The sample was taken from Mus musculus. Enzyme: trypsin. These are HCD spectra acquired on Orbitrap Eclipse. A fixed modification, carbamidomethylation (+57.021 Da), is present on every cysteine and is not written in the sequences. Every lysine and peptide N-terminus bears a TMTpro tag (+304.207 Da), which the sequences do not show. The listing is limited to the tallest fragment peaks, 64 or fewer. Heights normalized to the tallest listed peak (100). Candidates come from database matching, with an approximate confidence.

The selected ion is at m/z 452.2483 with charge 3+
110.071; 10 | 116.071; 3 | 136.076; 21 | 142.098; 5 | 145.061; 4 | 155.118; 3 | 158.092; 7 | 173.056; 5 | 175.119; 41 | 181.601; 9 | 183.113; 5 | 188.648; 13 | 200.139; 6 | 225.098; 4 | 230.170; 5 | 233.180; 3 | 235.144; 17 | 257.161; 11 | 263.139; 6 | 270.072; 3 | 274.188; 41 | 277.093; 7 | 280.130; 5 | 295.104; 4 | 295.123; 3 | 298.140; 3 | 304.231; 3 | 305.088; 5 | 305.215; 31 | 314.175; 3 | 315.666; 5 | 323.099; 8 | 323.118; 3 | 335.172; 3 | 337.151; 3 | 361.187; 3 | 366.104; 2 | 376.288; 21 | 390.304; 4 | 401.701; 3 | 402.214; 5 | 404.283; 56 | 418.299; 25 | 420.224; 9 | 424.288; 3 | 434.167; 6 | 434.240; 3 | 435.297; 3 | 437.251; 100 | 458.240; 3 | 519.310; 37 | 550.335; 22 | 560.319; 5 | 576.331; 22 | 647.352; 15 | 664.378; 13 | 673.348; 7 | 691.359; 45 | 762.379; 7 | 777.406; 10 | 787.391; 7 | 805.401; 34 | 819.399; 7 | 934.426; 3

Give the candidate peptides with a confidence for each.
{"VDGDNIYVR": "99%"}

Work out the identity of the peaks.
* 437.251 = y3
* 404.283 = b1
* 691.359 = b4
* 175.119 = y1
* 274.188 = y2
* 519.310 = b2
* 805.401 = b5
* 305.215 = intact tag
* 550.335 = y4
* 576.331 = b3
* 136.076 = immonium Y
* 376.288 = a1
* 235.144 = int YV-CO
* 647.352 = y5-NH3
* 664.378 = y5
* 257.161 = y2-NH3
* 777.406 = a5
* 420.224 = y3-NH3
* 787.391 = b5-H2O
* 762.379 = y6-NH3
* 673.348 = b4-H2O
* 158.092 = y1-NH3
* 819.399 = y7-NH3
* 263.139 = int YV
* 173.056 = int DG
* 145.061 = int DG-CO
* 934.426 = y8-NH3

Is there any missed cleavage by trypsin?
No.